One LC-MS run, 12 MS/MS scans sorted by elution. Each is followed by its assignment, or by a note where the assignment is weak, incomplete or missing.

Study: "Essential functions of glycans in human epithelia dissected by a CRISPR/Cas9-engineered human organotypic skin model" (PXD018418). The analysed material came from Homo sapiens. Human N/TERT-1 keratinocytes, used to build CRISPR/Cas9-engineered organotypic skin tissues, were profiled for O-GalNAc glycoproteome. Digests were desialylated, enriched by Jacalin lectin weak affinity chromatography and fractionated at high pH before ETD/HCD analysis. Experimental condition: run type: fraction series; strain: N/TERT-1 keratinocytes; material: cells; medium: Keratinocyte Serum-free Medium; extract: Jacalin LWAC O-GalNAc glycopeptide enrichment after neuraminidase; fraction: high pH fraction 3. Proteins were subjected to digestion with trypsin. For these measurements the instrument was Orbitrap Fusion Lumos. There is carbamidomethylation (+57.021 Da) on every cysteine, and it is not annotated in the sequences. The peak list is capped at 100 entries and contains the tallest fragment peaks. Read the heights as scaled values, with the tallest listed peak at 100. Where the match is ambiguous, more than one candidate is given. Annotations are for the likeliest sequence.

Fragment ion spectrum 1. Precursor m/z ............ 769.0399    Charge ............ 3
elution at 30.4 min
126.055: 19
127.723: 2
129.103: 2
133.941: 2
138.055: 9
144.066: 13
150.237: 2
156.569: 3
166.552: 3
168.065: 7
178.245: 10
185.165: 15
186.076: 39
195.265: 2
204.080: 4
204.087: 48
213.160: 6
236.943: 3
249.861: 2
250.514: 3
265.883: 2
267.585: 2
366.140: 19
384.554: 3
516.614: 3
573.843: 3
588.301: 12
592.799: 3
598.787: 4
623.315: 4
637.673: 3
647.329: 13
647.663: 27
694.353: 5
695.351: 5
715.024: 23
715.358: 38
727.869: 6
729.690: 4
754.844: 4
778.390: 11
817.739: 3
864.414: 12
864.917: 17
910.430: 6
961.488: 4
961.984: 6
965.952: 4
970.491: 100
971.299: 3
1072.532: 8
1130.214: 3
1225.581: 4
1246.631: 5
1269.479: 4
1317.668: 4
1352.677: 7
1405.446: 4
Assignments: 588.301: y5; 1246.631: y11; 1317.668: y12; 727.869: y13^2; 778.390: y14^2; 864.414: y16^2; 213.160: b2; 623.315: b6; 694.353: b7; 910.430: b9; 1352.677: b13; 129.103: y1-H2O; 185.165: a2; 138.055: ox HexNAc fragment; 144.066: ox HexNAc fragment; 168.065: ox HexNAc-2H2O; 186.076: ox HexNAc-H2O; 204.087: ox HexNAc; 366.140: ox HexHexNAc; 647.329: Y0^3; 715.024: Y1^3; 970.491: Y0^2; 647.663: Y0^3 isotope; 715.358: Y1^3 isotope; 864.917: y16^2 isotope
Rank 1: VIGDTHASEVSQKPNTEK, carrying O-linked sugar of composition HexNAc1Hex1 (+365.132 Da) at an undetermined site - 90%

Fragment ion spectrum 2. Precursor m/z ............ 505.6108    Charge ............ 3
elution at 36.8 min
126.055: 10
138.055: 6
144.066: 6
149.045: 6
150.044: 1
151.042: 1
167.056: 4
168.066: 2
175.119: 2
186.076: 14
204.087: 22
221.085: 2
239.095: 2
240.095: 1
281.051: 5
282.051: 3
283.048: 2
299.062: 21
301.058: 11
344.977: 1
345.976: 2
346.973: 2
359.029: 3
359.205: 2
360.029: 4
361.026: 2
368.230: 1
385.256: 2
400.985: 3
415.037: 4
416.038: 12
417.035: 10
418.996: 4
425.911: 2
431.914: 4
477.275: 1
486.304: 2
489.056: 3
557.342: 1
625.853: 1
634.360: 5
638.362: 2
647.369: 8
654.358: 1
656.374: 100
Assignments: 175.119: y1; 385.256: y3; 486.304: y4; 557.342: y5; 477.275: y9^2; 359.205: b3; 654.358: b6; 368.230: y3-NH3; 138.055: ox HexNAc fragment; 144.066: ox HexNAc fragment; 168.066: ox HexNAc-2H2O; 186.076: ox HexNAc-H2O; 204.087: ox HexNAc; 656.374: Y0^2
Rank 1: RTTPPTTATPIR plus O-linked sugar of composition HexNAc1 (+203.079 Da), site not determined - 90%

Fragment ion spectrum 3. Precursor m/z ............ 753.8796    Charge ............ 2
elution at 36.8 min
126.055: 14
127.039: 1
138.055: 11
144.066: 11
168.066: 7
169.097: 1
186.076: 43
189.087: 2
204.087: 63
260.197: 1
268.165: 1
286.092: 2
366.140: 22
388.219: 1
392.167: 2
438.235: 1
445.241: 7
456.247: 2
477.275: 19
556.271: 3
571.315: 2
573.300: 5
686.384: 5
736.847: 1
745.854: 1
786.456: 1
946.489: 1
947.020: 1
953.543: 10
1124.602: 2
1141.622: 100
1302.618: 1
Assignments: 388.219: y4; 445.241: y5; 573.300: y6; 686.384: y7; 953.543: y10; 477.275: y10^2; 189.087: b2; 456.247: b5; 556.271: y6-NH3; 438.235: b5-H2O; 138.055: ox HexNAc fragment; 144.066: ox HexNAc fragment; 168.066: ox HexNAc-2H2O; 186.076: ox HexNAc-H2O; 204.087: ox HexNAc; 366.140: ox HexHexNAc; 571.315: Y0^2; 1141.622: Y0; 169.097: int. PA; 268.165: int. PAV
Rank 1: STPAVIQGPSGK, carrying O-linked sugar of composition HexNAc1Hex1 (+365.132 Da) at an undetermined site - 90%

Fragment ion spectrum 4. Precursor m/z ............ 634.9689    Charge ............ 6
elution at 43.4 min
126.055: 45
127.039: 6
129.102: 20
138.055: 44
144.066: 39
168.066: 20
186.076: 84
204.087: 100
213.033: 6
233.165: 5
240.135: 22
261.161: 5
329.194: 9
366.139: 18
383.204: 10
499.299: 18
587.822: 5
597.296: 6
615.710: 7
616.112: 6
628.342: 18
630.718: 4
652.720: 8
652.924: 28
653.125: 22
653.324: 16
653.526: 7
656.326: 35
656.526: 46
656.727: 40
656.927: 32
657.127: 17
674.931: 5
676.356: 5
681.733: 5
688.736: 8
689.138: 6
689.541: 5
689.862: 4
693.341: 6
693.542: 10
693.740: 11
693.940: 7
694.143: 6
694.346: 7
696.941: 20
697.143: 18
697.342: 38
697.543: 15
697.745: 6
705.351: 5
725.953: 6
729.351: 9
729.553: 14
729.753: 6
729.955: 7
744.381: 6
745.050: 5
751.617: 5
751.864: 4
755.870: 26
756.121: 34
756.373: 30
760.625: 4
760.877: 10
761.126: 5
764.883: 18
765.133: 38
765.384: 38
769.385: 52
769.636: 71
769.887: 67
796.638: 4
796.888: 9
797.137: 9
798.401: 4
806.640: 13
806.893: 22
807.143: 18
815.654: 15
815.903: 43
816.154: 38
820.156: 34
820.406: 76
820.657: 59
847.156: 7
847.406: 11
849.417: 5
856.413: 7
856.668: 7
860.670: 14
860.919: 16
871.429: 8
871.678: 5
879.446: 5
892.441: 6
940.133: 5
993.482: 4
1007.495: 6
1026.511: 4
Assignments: nothing assigned
Rank 1: no reliable match

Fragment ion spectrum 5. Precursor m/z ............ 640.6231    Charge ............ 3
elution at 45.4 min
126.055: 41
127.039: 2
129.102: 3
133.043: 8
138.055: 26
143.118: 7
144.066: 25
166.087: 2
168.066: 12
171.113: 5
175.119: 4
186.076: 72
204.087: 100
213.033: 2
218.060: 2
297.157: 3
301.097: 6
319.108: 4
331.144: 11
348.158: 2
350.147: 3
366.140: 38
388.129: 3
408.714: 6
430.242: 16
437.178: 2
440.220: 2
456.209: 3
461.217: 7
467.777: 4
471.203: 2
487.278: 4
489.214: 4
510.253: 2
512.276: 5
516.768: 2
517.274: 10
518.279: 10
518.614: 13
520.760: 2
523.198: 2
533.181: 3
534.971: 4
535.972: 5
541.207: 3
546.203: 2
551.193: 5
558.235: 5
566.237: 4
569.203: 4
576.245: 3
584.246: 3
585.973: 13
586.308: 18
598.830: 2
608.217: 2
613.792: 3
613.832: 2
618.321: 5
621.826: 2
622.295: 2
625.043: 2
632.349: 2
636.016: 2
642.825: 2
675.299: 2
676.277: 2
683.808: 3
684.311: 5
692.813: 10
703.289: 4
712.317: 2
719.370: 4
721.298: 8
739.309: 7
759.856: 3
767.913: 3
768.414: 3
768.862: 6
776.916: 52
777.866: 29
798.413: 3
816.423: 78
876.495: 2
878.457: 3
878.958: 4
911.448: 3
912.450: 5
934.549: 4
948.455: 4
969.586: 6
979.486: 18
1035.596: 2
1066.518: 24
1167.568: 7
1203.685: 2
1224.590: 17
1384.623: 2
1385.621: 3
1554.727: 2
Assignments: 175.119: y1; 430.242: y4; 517.274: y5; 618.321: y6; 719.370: y7; 816.423: y8; 408.714: y8^2; 979.486: y9; 1066.518: y10; 1167.568: y11; 1224.590: y12; 1384.623: y13; 692.813: y13^2; 171.113: b2; 331.144: b3; 489.214: b5; 576.245: b6; 739.309: b7; 798.413: y8-H2O; 683.808: y13-H2O^2; 471.203: b5-H2O; 558.235: b6-H2O; 721.298: b7-H2O; 143.118: a2; 461.217: a5; 138.055: ox HexNAc fragment; 144.066: ox HexNAc fragment; 168.066: ox HexNAc-2H2O; 186.076: ox HexNAc-H2O; 204.087: ox HexNAc; 366.140: ox HexHexNAc; 777.866: Y0^2; 1554.727: Y0; 218.060: int. CG; 301.097: int. CGT-H2O; 319.108: int. CGT; 348.158: int. SYP; 133.043: C(cam) immonium; 1385.621: y13 isotope
Rank 1: GICGTSYPTTSPGTR and O-linked sugar of composition HexNAc1Hex1 (+365.132 Da), position not fixed by the fragments - 90%

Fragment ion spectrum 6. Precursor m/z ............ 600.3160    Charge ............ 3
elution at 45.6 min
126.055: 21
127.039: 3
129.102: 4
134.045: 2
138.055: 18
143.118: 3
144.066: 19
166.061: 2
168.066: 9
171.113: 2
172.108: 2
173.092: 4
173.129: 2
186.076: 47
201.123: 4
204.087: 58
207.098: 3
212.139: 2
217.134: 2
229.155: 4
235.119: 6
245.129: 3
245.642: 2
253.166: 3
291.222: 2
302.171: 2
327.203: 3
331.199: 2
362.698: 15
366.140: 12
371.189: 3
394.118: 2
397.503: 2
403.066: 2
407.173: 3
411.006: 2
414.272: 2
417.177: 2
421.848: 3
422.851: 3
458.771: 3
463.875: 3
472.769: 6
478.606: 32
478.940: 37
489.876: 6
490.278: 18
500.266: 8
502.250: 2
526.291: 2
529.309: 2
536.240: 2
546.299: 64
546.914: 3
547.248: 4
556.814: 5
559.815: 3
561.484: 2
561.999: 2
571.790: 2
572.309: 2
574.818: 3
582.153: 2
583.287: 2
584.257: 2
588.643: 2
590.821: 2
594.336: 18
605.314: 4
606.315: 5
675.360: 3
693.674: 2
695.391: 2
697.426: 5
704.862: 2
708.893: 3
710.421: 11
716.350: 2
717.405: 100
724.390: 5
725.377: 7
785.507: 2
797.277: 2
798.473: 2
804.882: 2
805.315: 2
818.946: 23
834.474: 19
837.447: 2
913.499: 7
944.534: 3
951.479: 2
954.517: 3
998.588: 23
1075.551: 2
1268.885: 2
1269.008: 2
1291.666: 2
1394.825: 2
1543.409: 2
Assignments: nothing assigned
Rank 1: none found

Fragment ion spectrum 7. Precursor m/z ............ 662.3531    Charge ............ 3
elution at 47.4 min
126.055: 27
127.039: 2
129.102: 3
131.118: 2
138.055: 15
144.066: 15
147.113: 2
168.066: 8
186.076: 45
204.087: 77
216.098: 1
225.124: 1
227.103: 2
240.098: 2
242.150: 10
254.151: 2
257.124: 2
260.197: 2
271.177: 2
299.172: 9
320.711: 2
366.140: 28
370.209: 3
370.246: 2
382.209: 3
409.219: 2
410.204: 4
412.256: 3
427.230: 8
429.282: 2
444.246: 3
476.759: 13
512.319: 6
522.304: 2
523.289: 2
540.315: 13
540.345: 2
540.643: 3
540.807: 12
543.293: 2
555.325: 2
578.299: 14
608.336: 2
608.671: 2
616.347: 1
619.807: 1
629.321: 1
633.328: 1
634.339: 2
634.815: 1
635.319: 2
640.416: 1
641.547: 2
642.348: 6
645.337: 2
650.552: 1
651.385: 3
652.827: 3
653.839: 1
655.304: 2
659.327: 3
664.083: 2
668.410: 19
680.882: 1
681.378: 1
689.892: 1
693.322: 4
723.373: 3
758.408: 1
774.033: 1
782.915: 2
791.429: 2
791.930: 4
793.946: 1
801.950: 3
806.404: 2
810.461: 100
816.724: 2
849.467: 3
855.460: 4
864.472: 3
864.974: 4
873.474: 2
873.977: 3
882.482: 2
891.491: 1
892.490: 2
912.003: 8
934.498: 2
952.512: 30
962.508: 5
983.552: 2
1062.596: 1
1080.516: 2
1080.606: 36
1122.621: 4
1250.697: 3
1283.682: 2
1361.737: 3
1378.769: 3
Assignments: 147.113: y1; 260.197: y2; 758.408: y8; 855.460: y9; 952.512: y10; 476.759: y10^2; 1122.621: y12; 370.246: b3; 555.325: b5; 668.410: b6; 616.347: b13^2; 129.102: y1-H2O; 934.498: y10-H2O; 651.385: b6-NH3; 640.416: a6; 138.055: ox HexNAc fragment; 144.066: ox HexNAc fragment; 168.066: ox HexNAc-2H2O; 186.076: ox HexNAc-H2O; 204.087: ox HexNAc; 366.140: ox HexHexNAc; 540.643: Y0^3; 608.336: Y1^3; 810.461: Y0^2; 912.003: Y1^2; 242.150: int. LQ; 257.124: int. QQ; 299.172: int. QGI; 370.209: int. LQQ; 410.204: int. PSGPA; 427.230: int. LQQG; 608.671: Y1^3 isotope
Rank 1: KLQQGIPPS(O-HexNAc1Hex1)GPAGELK - 90%
Cleavages seen: 9 of 15

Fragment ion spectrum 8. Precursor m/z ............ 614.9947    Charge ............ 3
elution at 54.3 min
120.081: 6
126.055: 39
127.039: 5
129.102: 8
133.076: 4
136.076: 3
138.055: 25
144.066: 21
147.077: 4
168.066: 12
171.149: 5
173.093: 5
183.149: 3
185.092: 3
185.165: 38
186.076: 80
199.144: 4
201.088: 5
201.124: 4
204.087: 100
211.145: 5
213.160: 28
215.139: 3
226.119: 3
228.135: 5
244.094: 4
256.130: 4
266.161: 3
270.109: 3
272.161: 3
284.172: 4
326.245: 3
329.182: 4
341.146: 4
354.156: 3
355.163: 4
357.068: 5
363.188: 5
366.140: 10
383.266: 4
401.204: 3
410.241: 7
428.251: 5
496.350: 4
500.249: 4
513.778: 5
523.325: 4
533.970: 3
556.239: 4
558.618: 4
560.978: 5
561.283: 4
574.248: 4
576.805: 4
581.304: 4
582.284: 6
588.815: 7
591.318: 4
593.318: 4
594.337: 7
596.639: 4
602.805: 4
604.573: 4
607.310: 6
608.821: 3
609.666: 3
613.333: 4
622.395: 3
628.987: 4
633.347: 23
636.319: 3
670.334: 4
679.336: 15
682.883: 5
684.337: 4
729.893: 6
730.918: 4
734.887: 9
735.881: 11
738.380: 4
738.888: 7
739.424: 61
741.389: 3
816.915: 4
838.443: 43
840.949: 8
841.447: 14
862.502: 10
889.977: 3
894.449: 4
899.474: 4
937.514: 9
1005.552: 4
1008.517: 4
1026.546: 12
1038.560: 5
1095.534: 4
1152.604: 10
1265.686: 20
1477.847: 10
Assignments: 363.188: y3; 500.249: y4; 613.333: y5; 741.389: y6; 838.443: y7; 937.514: y8; 1038.560: y9; 1152.604: y10; 576.805: y10^2; 1265.686: y11; 633.347: y11^2; 682.883: y12^2; 213.160: b2; 326.245: b3; 129.102: y1-H2O; 173.093: y3-H2O^2; 523.325: b5-H2O; 622.395: b6-H2O; 185.165: a2; 138.055: ox HexNAc fragment; 144.066: ox HexNAc fragment; 168.066: ox HexNAc-2H2O; 186.076: ox HexNAc-H2O; 204.087: ox HexNAc; 366.140: ox HexHexNAc; 560.978: Y1^3; 739.424: Y0^2; 1477.847: Y0; 201.124: int. TV; 226.119: int. PQ; 228.135: int. IN; 329.182: int. INT; 428.251: int. VINT
Rank 1: IVINTVPQLHSEK plus O-linked sugar of composition HexNAc1Hex1 (+365.132 Da), site not determined - 90%

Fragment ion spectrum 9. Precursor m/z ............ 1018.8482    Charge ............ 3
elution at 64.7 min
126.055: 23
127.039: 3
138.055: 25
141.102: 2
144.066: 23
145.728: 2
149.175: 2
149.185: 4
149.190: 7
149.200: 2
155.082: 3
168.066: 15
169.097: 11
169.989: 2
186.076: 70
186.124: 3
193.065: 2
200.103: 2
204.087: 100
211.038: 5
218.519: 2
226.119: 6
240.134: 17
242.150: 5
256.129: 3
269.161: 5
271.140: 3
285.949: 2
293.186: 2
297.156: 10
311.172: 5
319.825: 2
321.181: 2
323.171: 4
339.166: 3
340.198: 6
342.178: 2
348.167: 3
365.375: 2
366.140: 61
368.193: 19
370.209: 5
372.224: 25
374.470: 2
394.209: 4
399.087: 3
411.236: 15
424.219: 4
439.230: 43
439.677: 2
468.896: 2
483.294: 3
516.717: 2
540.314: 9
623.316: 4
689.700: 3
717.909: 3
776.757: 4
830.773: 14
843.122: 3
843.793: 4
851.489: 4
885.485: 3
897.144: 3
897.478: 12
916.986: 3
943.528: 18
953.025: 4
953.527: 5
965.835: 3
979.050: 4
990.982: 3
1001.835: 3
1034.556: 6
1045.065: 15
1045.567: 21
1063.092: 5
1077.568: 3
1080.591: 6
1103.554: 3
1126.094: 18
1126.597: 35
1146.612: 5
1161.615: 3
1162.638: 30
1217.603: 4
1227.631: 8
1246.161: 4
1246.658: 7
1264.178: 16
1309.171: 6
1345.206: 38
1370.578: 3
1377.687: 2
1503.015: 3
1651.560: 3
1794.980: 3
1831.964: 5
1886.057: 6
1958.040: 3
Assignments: nothing assigned
Rank 1: unidentified

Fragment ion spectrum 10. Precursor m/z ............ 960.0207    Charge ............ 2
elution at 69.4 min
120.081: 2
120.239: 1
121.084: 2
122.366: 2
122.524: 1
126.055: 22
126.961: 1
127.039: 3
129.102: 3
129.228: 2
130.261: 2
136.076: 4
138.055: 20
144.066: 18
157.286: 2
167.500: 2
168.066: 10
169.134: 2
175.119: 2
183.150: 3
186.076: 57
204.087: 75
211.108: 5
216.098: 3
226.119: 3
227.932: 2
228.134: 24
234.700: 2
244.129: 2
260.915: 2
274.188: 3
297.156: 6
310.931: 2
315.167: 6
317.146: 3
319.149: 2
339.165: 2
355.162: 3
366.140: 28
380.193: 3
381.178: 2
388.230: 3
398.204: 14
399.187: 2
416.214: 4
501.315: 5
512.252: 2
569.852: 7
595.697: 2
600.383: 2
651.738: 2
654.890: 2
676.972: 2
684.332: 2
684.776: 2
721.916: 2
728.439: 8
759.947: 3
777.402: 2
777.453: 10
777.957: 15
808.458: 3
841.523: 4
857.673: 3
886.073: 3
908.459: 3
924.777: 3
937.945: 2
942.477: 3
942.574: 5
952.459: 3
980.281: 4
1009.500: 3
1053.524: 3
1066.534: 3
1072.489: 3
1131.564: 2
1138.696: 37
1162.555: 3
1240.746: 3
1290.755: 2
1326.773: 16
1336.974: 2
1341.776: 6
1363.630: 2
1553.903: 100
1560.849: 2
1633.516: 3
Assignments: 175.119: y1; 274.188: y2; 388.230: y3; 501.315: y4; 600.383: y5; 728.439: y6; 841.523: y7; 942.574: y8; 1138.696: y10; 569.852: y10^2; 1326.773: y12; 228.134: b2; 315.167: b3; 416.214: b4; 654.890: y12-H2O^2; 211.108: b2-NH3; 297.156: b3-H2O; 398.204: b4-H2O; 399.187: b4-NH3; 808.458: b8-H2O; 138.055: ox HexNAc fragment; 144.066: ox HexNAc fragment; 168.066: ox HexNAc-2H2O; 186.076: ox HexNAc-H2O; 204.087: ox HexNAc; 366.140: ox HexHexNAc; 777.453: Y0^2; 1553.903: Y0; 216.098: int. QS; 317.146: int. QST; 777.957: Y0^2 isotope
Rank 1: VQSTPVTIQVINVR + O-linked sugar of composition HexNAc1Hex1 (+365.132 Da) (site open) - 90%

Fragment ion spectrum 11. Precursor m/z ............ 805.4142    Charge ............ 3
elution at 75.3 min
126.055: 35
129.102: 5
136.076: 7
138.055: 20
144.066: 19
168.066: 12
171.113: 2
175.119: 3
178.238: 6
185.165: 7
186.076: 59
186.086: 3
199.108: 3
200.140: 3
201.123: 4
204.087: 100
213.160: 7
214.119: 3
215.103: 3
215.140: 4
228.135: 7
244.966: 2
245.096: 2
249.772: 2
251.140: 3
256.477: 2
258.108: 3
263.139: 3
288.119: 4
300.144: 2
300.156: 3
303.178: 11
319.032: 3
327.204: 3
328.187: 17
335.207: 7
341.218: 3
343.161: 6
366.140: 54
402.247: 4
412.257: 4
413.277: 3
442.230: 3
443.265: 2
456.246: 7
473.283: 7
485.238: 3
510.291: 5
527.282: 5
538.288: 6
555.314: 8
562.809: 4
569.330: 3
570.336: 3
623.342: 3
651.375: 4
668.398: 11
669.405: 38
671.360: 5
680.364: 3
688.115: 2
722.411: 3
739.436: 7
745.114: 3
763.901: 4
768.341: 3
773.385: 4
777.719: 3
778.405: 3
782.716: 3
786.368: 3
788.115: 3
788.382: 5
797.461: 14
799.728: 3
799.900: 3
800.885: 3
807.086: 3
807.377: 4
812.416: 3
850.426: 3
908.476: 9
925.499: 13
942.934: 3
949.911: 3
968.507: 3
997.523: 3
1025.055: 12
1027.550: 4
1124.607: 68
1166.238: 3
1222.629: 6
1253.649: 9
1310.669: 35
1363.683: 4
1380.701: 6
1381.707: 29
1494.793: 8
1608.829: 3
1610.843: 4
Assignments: 175.119: y1; 303.178: y2; 402.247: y3; 473.283: y4; 669.405: y6; 335.207: y6^2; 797.461: y8; 1027.550: y10; 1124.607: y11; 562.809: y11^2; 1253.649: y12; 1310.669: y13; 1381.707: y14; 1494.793: y15; 1608.829: y16; 968.507: y19^2; 213.160: b2; 328.187: b3; 555.314: b5; 668.398: b6; 739.436: b7; 925.499: b9; 1380.701: b14; 538.288: b5-NH3; 651.375: b6-NH3; 722.411: b7-NH3; 908.476: b9-NH3; 1363.683: b14-NH3; 185.165: a2; 138.055: ox HexNAc fragment; 144.066: ox HexNAc fragment; 168.066: ox HexNAc-2H2O; 186.076: ox HexNAc-H2O; 204.087: ox HexNAc; 366.140: ox HexHexNAc; 1025.055: Y0^2; 171.113: int. VA; 199.108: int. PT; 200.140: int. LN-CO; 215.103: int. VD; 228.135: int. LN; 258.108: int. AGE; 288.119: int. TEG; 341.218: int. LNL; 343.161: int. DLN; 412.257: int. LNLA; 442.230: int. VDLN; 456.246: int. DLNL
Rank 1: LVDLNLAGEPT(O-HexNAc1Hex1)EGAPVAVQR - 90%
Cleavages seen: 16 of 19

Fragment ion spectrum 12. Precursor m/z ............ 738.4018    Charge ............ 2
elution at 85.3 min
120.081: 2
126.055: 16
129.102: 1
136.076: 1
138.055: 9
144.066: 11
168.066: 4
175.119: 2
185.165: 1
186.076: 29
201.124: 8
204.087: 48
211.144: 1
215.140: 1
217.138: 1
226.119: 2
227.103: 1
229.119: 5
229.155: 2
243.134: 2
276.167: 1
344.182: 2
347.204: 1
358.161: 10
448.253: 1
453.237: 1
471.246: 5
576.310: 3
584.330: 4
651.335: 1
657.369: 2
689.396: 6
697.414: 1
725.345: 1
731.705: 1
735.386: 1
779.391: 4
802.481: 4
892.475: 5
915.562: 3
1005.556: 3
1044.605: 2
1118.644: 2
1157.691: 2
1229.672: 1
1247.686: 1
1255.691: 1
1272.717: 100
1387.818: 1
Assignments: 175.119: y1; 276.167: y2; 347.204: y3; 448.253: y4; 576.310: y5; 689.396: y6; 802.481: y7; 915.562: y8; 1044.605: y9; 1157.691: y10; 229.119: b2; 358.161: b3; 471.246: b4; 584.330: b5; 697.414: b6; 453.237: b4-H2O; 201.124: a2; 138.055: ox HexNAc fragment; 144.066: ox HexNAc fragment; 168.066: ox HexNAc-2H2O; 186.076: ox HexNAc-H2O; 204.087: ox HexNAc; 1272.717: Y0; 215.140: int. LE-CO; 243.134: int. LE
Rank 1: DLELLIQTATR plus O-linked sugar of composition HexNAc1 (+203.079 Da), site not determined - 90%